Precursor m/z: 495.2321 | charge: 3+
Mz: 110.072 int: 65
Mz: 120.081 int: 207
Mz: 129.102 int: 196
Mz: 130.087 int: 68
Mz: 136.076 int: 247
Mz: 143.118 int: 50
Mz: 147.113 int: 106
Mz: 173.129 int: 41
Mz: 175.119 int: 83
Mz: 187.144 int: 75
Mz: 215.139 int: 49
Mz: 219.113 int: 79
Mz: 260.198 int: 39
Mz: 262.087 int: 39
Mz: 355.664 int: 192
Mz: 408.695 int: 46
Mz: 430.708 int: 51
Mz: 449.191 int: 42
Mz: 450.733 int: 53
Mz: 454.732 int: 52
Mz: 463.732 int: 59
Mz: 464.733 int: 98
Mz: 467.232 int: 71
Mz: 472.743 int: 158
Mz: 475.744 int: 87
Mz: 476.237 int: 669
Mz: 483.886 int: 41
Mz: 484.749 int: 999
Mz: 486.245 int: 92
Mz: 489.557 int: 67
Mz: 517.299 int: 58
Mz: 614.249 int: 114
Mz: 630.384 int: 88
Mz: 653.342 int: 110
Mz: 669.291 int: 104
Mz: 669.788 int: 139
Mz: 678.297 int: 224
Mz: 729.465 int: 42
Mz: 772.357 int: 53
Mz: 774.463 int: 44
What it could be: unknown
Observed mass: 1482.674 Da

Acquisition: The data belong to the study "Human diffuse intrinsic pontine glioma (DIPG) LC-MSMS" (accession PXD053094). Sample species: Homo sapiens. Recorded for this sample: material: anti-Flag immunoprecipitate from whole-cell lysate; extract: Flag affinity pull-down, SDS-PAGE gel bands. The sample was digested using trypsin. The peptide ions were fragmented by HCD; the mass spectrometer was Q Exactive HF.